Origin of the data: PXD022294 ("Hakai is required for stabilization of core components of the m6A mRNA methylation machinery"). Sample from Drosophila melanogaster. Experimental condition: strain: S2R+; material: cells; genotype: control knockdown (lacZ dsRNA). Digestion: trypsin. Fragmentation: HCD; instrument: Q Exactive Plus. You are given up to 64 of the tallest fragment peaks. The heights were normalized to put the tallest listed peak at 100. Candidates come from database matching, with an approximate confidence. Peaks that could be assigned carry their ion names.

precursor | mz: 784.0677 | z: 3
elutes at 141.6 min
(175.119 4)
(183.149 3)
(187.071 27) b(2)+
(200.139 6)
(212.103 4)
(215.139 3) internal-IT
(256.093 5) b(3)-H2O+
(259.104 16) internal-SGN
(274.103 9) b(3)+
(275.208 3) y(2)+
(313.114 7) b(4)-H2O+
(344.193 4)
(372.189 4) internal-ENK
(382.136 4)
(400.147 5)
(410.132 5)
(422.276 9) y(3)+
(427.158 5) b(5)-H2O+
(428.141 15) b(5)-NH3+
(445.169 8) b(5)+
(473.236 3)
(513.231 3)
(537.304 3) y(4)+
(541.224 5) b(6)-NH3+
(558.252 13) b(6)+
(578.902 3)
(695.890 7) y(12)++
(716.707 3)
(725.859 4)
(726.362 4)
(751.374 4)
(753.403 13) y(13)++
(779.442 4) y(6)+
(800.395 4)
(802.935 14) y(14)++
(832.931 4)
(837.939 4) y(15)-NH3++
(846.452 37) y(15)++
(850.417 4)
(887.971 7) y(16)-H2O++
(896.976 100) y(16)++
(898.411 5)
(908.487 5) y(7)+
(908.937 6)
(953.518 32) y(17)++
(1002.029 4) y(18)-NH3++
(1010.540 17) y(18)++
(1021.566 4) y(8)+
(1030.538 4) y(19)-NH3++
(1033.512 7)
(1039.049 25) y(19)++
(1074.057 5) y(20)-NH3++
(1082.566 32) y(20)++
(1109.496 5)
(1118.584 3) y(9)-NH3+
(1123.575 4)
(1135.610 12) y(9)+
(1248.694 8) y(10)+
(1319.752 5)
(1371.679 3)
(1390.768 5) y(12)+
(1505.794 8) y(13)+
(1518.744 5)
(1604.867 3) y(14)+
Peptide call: DASGNITSVDAALNLENKDFKK
Estimated confidence: 99%
Modifications: none
Calculated monoisotopic mass: 2349.1812 Da
Mass error: +0.0 ppm
Matched intensity: 82%
Bonds covered: 17 of 21
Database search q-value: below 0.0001